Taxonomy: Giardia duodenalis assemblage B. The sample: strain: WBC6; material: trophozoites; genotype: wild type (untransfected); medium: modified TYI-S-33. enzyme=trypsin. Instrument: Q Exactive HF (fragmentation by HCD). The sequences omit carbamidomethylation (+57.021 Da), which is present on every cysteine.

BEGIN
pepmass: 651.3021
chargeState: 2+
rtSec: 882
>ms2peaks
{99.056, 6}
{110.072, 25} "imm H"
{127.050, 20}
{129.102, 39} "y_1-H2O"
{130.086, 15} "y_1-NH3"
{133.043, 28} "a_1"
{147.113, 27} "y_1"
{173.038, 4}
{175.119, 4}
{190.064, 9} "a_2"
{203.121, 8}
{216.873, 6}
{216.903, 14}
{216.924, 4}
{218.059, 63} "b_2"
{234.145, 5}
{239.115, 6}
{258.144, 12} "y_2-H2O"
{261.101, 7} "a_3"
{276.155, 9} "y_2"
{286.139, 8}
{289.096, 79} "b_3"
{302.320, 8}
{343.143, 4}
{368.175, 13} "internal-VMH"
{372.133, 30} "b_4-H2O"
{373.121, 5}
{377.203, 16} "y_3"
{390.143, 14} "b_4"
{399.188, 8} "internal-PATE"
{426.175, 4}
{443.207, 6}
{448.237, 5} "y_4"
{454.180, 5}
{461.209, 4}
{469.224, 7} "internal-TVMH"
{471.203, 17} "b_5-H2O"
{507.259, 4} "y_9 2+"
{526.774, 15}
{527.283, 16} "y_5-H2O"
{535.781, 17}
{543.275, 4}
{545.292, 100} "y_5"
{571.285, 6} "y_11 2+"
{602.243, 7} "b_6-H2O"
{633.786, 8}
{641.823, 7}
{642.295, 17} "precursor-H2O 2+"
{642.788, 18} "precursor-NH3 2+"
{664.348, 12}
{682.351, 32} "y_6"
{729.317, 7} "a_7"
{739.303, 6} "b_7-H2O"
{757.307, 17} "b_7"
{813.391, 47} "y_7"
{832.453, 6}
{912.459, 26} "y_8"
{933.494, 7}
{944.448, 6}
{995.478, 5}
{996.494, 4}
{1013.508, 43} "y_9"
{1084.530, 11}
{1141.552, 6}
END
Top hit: CGATVMHPATEK
Confidence: secure, 99%
Calculated mass: 1300.5904 Da | Precursor error: -0.6 ppm | Intensity explained: 77% | Backbone bonds with an ion: 11 of 11 | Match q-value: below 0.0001 | Order taken from the database: none